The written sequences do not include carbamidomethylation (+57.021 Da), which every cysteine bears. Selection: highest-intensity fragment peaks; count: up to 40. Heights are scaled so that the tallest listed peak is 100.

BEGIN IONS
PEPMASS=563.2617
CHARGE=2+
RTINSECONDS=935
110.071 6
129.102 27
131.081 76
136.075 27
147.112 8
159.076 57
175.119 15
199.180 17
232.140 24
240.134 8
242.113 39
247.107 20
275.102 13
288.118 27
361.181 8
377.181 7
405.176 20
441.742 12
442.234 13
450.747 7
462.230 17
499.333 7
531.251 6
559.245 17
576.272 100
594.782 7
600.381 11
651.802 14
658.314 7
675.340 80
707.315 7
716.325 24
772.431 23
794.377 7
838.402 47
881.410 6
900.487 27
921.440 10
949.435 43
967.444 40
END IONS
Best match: SAT[Formyl]YVNTEGR (prob. 0.90)
Modifications: formylation on T3 | Calculated monoisotopic mass: 1124.5098 Da | Mass error: -0.9 ppm | Matched intensity: 64% | Bond coverage: 8 of 9 | Source protein: NADH-ubiquinone oxidoreductase 75 kDa subunit, mitochondrial (NDUFS1, P28331) | Order not shown by the fragments: S1-A2
Assignments:
576.272 → y5
675.340 → y6
131.081 → a2
159.076 → b2
838.402 → y7
949.435 → y8-H2O
967.444 → y8
288.118 → b3
136.075 → imm Y
232.140 → y2
462.230 → y4
559.245 → y5-NH3
175.119 → y1
361.181 → y3
377.181 → int(YVN)
658.314 → y6-NH3

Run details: The biological source of the sample is Homo sapiens. The proteins underwent trypsin digestion. Tandem mass spectra were obtained on Q Exactive by means of HCD fragmentation.